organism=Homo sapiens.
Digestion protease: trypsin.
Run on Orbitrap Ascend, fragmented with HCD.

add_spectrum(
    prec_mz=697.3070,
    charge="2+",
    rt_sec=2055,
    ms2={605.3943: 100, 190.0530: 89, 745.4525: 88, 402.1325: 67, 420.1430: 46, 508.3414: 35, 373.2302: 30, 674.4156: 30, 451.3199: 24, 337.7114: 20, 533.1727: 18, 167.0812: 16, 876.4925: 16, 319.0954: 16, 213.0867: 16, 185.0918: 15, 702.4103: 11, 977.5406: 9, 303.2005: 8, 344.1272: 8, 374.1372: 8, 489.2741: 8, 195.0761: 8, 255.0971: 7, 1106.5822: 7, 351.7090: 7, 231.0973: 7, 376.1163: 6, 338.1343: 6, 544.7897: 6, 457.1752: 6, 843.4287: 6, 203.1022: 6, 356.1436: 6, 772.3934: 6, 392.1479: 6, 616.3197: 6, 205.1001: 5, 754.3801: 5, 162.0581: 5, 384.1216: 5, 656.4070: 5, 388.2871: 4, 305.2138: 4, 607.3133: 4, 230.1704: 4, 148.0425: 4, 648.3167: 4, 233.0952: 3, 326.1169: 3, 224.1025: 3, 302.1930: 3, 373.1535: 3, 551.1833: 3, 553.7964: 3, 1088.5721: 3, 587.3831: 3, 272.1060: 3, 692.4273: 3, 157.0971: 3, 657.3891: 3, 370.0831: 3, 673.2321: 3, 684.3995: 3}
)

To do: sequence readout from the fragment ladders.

For the precursor at m/z 697.3070 in charge state 2+, the neutral mass is 1392.599 Da.

y series, read from the C-terminus, starting from water plus a proton (19.018):
y1 451.3199: +432.3021 = K(+304.21)
y2 508.3414: +57.0215 = G
y3 605.3943: +97.0529 = P
y4 772.3934: +166.9991 = S(+79.97)
y5 843.4287: +71.0353 = A
Beyond the last y ion, up to the whole peptide (MH+): 550.18 = an unread stretch

For the b series, read from the N-terminus and start from a proton (1.007):
b1 190.0530: +189.0457 = M(+15.99) with the terminal +42.01
b2 319.0954: +129.0424 = E
b3 420.1430: +101.0476 = T
b4 551.1833: +131.0403 = M

Match = (ac)-M(ox)ETMAS(ph)PGK(tmtpro), mass (calc.) = 1392.599 Da.

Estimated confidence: 0.99
Peaks accounted for:
- y1, 451.3199
- y2, 508.3414
- y3, 605.3943
- y4, 772.3934
- y5, 843.4287
- b1, 190.0530
- b2, 319.0954
- b3, 420.1430
- b4, 551.1833
- y3-H2O, 587.3831
- y4-H3PO4, 674.4156
- y4-H2O, 754.3801
- y4-H3PO4^2, 337.7114
- y5-H3PO4, 745.4525
- y5-H3PO4^2, 373.2302
- y6-H3PO4, 876.4925
- y7-H3PO4, 977.5406
- y7-H3PO4^2, 489.2741
- y8-H3PO4, 1106.5822
- y8-H3PO4^2, 553.7964
- b2-CH4SO, 255.0971
- b3-CH4SO, 356.1436
- b3-H2O, 402.1325
- b4-H2O, 533.1727
- a1, 162.0581
- a3, 392.1479
- p-H3PO4^2, 648.3167
- internal ET-CO, 203.1022
- internal TM-CO, 205.1001
- internal ET-H2O, 213.0867
- internal ET, 231.0973
- internal TM, 233.0952
- internal MAS(ph), 370.0831
- cleaved tag, 305.2138